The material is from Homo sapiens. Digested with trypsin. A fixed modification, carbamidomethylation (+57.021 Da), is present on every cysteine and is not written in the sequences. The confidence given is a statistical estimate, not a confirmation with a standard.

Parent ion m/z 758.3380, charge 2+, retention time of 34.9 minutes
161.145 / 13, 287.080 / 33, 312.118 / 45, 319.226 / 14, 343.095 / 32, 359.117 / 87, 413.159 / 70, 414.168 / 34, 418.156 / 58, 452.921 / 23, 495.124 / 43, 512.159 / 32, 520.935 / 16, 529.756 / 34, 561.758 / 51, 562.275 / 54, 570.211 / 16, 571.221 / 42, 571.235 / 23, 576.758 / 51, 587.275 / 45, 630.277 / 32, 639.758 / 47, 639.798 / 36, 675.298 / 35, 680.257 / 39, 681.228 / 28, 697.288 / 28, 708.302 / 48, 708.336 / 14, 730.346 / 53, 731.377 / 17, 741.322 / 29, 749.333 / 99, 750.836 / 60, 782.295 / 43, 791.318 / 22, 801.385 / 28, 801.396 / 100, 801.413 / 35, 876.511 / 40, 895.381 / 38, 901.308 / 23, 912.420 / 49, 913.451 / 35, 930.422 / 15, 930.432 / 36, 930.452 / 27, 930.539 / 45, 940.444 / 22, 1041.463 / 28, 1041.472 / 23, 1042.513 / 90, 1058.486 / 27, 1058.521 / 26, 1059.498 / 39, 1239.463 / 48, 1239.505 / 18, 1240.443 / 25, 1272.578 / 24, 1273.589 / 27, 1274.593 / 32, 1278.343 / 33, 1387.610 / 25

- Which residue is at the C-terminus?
  That is lysine (K).

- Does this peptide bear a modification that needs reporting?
  Yes, it carries phosphorylation on Y8.

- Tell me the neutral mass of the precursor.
  1514.661 Da, where the mass equals 2 times (m/z − 1.00728).

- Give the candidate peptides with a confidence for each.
  1. QDDVQEAY[+79.9663]NLIK (high)

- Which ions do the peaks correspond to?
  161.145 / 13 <?>, 287.080 / 33 <?>, 312.118 / 45 <?>, 319.226 / 14 <?>, 343.095 / 32 <?>, 359.117 / 87 <b_3>, 413.159 / 70 <?>, 414.168 / 34 <?>, 418.156 / 58 <?>, 452.921 / 23 <?>, 495.124 / 43 <?>, 512.159 / 32 <?>, 520.935 / 16 <?>, 529.756 / 34 <y_8++>, 561.758 / 51 <?>, 562.275 / 54 <?>, 570.211 / 16 <?>, 571.221 / 42 <?>, 571.235 / 23 <?>, 576.758 / 51 <?>, 587.275 / 45 <?>, 630.277 / 32 <?>, 639.758 / 47 <?>, 639.798 / 36 <?>, 675.298 / 35 <?>, 680.257 / 39 <?>, 681.228 / 28 <?>, 697.288 / 28 <b_6-H2O>, 708.302 / 48 <?>, 708.336 / 14 <?>, 730.346 / 53 <y_5>, 731.377 / 17 <?>, 741.322 / 29 <?>, 749.333 / 99 <prec-H2O++>, 750.836 / 60 <?>, 782.295 / 43 <?>, 791.318 / 22 <?>, 801.385 / 28 <?>, 801.396 / 100 <y_6>, 801.413 / 35 <?>, 876.511 / 40 <?>, 895.381 / 38 <?>, 901.308 / 23 <?>, 912.420 / 49 <y_7-H2O>, 913.451 / 35 <?>, 930.422 / 15 <?>, 930.432 / 36 <y_7>, 930.452 / 27 <?>, 930.539 / 45 <?>, 940.444 / 22 <?>, 1041.463 / 28 <y_8-NH3>, 1041.472 / 23 <?>, 1042.513 / 90 <?>, 1058.486 / 27 <y_8>, 1058.521 / 26 <?>, 1059.498 / 39 <?>, 1239.463 / 48 <b_10-NH3>, 1239.505 / 18 <?>, 1240.443 / 25 <?>, 1272.578 / 24 <y_10>, 1273.589 / 27 <y_10 iso1>, 1274.593 / 32 <y_10 iso2>, 1278.343 / 33 <?>, 1387.610 / 25 <y_11>

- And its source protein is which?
  Intraflagellar transport protein 56 (IFT56, A0AVF1), residues 298 to 309.

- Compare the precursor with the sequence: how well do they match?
  Expected m/z 758.3400; deviation -2.6 ppm.